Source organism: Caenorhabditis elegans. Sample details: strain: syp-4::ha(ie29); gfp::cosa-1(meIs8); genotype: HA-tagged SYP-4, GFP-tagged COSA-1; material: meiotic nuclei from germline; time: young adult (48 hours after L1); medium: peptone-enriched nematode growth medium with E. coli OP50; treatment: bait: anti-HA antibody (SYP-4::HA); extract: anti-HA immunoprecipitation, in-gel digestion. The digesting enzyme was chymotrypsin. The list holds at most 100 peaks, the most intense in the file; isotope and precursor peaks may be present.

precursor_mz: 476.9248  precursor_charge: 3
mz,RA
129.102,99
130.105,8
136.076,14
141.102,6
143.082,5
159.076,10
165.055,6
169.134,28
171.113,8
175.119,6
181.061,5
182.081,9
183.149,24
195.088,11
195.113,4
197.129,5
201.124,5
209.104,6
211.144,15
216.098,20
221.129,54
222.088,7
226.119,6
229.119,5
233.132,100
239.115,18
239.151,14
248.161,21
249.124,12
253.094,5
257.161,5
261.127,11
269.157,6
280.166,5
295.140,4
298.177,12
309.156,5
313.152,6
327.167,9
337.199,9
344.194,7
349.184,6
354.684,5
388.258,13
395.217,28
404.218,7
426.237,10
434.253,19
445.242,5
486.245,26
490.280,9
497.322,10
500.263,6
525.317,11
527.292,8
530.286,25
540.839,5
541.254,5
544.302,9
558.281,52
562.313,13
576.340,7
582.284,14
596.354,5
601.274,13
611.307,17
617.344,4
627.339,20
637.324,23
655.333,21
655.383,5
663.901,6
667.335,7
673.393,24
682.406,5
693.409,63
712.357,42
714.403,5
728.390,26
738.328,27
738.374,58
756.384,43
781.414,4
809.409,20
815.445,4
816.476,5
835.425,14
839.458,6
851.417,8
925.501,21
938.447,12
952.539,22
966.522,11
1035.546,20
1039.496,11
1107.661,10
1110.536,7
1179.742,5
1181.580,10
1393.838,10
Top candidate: THRYPTPISQKT
Confidence: 0.99
Modified residues: none
Formula: C63H101N19O19
Calculated mass: 1427.7521 Da
Precursor error: +0.3 ppm
Source protein: Large ribosomal subunit protein mL46 (mrpl-46, C0VXV6)
Location: 196-207
Protein's organism: Caenorhabditis elegans
Stretches of unproven order: T1-H2, S9-Q10, K11-T12
Peak labels:
m/z 136.08: imm(Y)
m/z 239.12: b2
m/z 248.16: y2
m/z 280.17: PIS-H2O internal
m/z 298.18: PIS internal
m/z 337.20: y6^2
m/z 344.19: SQK internal
m/z 395.22: b3
m/z 426.24: PISQ internal
m/z 445.24: y4-H2O
m/z 530.29: a4
m/z 541.25: b4-NH3
m/z 558.28: b4
m/z 576.34: y5
m/z 627.34: a5
m/z 637.32: b5-H2O
m/z 655.33: b5
m/z 655.38: y6-H2O
m/z 673.39: y6
m/z 728.39: a6
m/z 738.37: b6-H2O
m/z 756.38: b6
m/z 835.43: b7-H2O
m/z 966.52: b8
m/z 1035.55: b9-H2O